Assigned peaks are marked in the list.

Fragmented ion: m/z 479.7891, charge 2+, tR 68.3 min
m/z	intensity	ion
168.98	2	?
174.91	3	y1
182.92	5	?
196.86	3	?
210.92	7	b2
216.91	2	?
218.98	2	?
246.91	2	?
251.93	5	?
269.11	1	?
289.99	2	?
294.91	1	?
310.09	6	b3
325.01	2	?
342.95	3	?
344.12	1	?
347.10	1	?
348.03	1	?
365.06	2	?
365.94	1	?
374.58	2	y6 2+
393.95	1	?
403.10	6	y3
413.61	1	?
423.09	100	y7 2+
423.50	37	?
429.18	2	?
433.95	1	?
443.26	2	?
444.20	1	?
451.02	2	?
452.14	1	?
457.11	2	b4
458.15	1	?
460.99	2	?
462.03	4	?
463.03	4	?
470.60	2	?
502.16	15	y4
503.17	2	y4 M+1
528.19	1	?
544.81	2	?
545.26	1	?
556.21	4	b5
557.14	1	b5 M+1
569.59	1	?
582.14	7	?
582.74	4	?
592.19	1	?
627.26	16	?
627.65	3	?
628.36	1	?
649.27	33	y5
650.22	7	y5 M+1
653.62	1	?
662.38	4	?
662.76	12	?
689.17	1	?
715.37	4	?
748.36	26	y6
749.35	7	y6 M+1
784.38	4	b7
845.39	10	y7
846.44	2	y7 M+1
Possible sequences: {"IPVFVLDR": 0.99}
PTMs: none; Share of listed intensity explained: 60%; Source protein: Substrate-binding domain-containing protein (HFO42_17710, A0AAJ1A9R9); Position in protein: 117-124; Observed mass: 957.564 Da; Residues the ladder does not order: L6-D7

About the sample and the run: Species of origin: Rhizobium cf. leguminosarum. Experimental condition: material: whole cell lysate; treatment: sulfoquinovose. The proteins were cleaved with trypsin. MS/MS on LTQ Orbitrap Elite, fragmentation by CID. Fragment m/z values are accurate only to about 0.5.